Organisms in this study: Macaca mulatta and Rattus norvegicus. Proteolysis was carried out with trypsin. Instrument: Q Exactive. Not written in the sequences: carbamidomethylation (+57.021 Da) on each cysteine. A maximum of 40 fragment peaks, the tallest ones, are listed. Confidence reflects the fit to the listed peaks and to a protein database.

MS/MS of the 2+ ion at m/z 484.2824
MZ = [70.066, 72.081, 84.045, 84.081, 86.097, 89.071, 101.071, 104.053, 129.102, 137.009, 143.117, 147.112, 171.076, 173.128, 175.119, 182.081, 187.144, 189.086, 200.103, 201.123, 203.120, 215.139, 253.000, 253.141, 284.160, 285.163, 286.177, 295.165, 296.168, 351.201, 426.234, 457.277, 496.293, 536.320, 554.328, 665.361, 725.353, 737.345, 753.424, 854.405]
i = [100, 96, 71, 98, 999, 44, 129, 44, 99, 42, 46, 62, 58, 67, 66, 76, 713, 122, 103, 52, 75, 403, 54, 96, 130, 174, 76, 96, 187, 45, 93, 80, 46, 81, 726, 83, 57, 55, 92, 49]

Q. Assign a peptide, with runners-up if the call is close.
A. TLAQPPGVGK, probability 0.99

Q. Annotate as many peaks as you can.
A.
m/z 147.112: y1
m/z 457.277: y5
m/z 554.328: y6
m/z 753.424: y8
m/z 215.139: b2
m/z 286.177: b3
m/z 665.361: b7
m/z 129.102: y1-H2O
m/z 187.144: a2
m/z 200.103: int AQ
m/z 351.201: int PPGV
m/z 70.066: P immonium
m/z 72.081: V immonium
m/z 84.045: Q-NH3 immonium
m/z 84.081: K-NH3 immonium
m/z 86.097: L/I immonium
m/z 101.071: Q immonium

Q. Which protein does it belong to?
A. Protein piccolo (PCLO, F7HKA9, Macaca mulatta), residues 390 to 399; it is shared, with other genes numbering 1.

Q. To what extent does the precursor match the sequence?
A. We calculate m/z 484.2822, so the error is +0.4 ppm.

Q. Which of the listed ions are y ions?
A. y1, y5, y6 and y8.